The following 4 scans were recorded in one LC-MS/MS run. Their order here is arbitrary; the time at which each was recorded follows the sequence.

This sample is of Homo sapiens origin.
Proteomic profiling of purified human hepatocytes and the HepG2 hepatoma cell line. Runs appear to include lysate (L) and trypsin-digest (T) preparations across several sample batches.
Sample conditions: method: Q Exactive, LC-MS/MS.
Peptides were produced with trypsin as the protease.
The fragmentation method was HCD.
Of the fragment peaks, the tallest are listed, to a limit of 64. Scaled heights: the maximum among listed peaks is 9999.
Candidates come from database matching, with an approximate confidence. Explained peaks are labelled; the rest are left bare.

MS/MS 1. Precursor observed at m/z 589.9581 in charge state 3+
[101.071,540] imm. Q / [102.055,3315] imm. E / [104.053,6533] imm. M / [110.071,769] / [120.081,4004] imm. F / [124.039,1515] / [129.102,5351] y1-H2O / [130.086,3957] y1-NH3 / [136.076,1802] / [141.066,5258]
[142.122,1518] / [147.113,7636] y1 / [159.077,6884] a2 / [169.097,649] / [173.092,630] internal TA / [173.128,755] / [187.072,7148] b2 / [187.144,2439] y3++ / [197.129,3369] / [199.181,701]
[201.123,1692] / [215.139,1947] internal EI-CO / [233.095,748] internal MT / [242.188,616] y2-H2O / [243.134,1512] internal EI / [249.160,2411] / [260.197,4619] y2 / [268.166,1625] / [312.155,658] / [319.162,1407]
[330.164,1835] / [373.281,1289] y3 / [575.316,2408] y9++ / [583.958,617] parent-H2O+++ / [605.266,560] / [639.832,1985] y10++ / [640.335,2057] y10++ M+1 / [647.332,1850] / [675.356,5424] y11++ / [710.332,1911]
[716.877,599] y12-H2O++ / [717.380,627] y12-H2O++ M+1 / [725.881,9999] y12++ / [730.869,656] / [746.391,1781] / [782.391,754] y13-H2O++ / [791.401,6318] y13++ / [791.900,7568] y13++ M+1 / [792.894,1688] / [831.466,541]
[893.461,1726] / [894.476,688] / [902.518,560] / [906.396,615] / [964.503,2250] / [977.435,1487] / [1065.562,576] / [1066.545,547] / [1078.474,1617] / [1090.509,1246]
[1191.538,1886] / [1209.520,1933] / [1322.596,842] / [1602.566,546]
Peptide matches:
1) GEMTAEERSQFEILK	99%
Retention time: 71.5 min

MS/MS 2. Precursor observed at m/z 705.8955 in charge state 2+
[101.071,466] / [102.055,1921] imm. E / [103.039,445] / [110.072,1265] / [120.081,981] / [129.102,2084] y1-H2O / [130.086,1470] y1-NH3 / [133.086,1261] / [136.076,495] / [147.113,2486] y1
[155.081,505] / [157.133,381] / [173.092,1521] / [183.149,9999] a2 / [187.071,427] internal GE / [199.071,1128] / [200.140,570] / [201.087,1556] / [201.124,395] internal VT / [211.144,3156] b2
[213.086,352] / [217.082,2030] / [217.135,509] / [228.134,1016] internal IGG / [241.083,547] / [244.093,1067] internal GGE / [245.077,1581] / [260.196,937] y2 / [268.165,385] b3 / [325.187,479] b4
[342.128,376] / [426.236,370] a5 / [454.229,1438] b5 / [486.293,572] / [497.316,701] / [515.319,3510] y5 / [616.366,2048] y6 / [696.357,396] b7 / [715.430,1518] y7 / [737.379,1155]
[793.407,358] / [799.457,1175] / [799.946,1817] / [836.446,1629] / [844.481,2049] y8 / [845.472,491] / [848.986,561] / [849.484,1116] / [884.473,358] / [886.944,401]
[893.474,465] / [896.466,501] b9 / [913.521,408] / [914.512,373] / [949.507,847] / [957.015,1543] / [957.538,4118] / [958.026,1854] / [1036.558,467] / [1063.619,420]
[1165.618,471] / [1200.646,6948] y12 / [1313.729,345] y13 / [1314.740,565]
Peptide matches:
1) PIGGEIEVTPSALK	99%
Retention time: 93.2 min

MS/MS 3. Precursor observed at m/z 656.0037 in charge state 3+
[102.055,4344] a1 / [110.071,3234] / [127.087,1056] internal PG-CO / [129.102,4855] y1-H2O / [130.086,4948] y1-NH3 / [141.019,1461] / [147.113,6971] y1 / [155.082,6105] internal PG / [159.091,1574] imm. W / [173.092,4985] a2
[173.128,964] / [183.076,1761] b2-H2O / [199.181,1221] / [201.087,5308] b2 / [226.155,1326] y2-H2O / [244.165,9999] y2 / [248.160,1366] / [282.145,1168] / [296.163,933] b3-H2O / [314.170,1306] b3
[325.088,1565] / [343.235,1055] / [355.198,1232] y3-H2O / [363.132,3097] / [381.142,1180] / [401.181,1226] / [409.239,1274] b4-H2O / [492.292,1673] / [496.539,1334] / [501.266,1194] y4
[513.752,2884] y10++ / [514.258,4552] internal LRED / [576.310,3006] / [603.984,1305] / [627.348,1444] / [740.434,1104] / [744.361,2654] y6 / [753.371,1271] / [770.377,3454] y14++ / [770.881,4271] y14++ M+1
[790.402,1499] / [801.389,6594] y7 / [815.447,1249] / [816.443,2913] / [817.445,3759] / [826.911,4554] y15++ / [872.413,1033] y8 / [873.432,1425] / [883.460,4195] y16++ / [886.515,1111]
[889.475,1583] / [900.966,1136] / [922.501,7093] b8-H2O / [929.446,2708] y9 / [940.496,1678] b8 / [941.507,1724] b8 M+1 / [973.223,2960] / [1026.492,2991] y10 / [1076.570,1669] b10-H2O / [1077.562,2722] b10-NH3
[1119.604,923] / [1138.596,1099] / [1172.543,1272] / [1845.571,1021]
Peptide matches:
1) EALLLREDPGAGGWQEPK	99%
Retention time: 97.6 min

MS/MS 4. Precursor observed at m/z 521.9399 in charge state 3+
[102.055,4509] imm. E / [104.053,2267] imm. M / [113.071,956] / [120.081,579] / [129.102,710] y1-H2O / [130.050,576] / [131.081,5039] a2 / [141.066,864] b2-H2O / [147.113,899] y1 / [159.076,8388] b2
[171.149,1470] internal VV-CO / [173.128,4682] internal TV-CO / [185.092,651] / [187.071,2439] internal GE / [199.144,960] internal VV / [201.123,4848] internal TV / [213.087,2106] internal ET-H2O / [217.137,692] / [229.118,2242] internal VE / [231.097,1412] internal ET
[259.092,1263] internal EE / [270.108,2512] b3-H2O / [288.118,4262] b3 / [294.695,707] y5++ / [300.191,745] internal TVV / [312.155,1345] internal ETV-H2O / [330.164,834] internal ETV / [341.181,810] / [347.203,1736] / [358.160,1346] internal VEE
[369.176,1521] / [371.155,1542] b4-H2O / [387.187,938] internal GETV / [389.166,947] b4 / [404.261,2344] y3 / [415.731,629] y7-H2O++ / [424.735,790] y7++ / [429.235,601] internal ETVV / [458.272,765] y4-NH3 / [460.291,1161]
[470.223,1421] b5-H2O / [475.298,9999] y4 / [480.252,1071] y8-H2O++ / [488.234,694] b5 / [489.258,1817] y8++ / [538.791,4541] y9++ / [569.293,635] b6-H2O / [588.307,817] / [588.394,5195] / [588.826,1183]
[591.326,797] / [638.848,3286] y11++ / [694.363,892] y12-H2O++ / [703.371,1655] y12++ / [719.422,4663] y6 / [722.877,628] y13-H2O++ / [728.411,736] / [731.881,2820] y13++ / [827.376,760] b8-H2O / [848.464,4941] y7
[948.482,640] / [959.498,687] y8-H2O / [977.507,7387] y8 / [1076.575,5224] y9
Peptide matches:
1) TGETVVEEMIATRK	99%
Retention time: 92.1 min